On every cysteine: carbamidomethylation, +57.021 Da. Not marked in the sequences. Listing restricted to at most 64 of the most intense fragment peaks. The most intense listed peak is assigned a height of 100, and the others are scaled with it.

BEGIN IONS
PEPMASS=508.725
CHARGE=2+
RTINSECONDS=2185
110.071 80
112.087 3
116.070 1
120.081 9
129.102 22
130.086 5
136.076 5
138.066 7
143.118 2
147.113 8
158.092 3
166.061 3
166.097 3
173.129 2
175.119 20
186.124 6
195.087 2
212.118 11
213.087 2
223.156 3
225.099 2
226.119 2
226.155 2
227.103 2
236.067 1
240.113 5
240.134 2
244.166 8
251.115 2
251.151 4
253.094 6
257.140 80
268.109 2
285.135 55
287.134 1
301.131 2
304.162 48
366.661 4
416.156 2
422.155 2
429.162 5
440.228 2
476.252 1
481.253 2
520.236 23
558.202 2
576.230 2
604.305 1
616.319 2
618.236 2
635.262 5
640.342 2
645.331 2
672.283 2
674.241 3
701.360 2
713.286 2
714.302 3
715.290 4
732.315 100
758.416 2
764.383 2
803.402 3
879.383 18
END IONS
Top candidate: HFPDTDER - 0.99
Share of listed intensity explained: 76% | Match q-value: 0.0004 | Observed mass: 1015.435 Da
Peak labels:
m/z 175.119: y1
m/z 304.162: y2
m/z 520.236: y4
m/z 635.262: y5
m/z 732.315: y6
m/z 366.661: y6++
m/z 879.383: y7
m/z 285.135: b2
m/z 713.286: b6
m/z 158.092: y1-NH3
m/z 287.134: y2-NH3
m/z 618.236: y5-NH3
m/z 714.302: y6-H2O
m/z 715.290: y6-NH3
m/z 257.140: a2
m/z 213.087: internal-PD
m/z 429.162: internal-PDTD
m/z 558.202: internal-PDTDE
m/z 110.071: immonium H
m/z 112.087: immonium R-NH3
m/z 120.081: immonium F

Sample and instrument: The protein sample was treated with trypsin for digestion. Fragmentation by HCD; spectra measured on Orbitrap Exploris 480.